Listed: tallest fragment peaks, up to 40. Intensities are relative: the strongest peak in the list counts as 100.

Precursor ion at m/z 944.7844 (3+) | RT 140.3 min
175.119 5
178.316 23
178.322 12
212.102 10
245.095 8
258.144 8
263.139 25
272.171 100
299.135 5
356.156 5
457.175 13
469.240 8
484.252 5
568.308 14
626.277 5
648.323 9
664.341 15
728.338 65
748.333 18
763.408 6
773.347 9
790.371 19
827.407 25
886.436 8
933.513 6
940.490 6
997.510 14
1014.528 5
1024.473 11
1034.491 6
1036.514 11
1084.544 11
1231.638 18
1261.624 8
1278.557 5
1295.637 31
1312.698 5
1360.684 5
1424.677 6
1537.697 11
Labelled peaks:
m/z 175.119: y1 +R
m/z 272.171: y2 +P
m/z 484.252: y4 +PD
m/z 728.338: y6 +PM(ox)
m/z 827.407: y7 +V
m/z 940.490: y8 +I
m/z 997.510: y9 +G
m/z 1084.544: y10 +S
m/z 1295.637: y12 +PN
m/z 648.323: y12++
m/z 1424.677: y13 +E
m/z 258.144: b3 +SGI
m/z 790.371: b8
m/z 1034.491: b10 +PF
m/z 1537.697: b14
m/z 664.341: y6-CH4SO
m/z 356.156: y6-NH3++
m/z 763.408: y7-CH4SO
m/z 933.513: y9-CH4SO
m/z 1231.638: y12-CH4SO
m/z 1360.684: y13-CH4SO
m/z 626.277: b7-NH3
m/z 773.347: b8-NH3
m/z 212.102: int PN
m/z 245.095: int PM(ox)
m/z 299.135: int PNS
m/z 457.175: int PM(ox)PD
m/z 469.240: int PNSGI
m/z 568.308: int PNSGIV
m/z 748.333: int PFC(cam)TIE
Candidates, best first:
  SGIAAENFPFC(cam)TIEPNSGIVPM(ox)PDPR	0.99
Monoisotopic mass: 2831.3259 Da | Precursor mass error: +1.9 ppm | Intensity explained: 80% | Observed mass: 2831.331 Da

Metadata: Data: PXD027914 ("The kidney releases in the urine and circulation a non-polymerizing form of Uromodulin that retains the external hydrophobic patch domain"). Conditions of this sample: organism: Homo sapiens; method: Orbitrap Fusion Lumos, trypsin digest, EThcD. The proteins underwent trypsin digestion. The fragmentation method was HCD.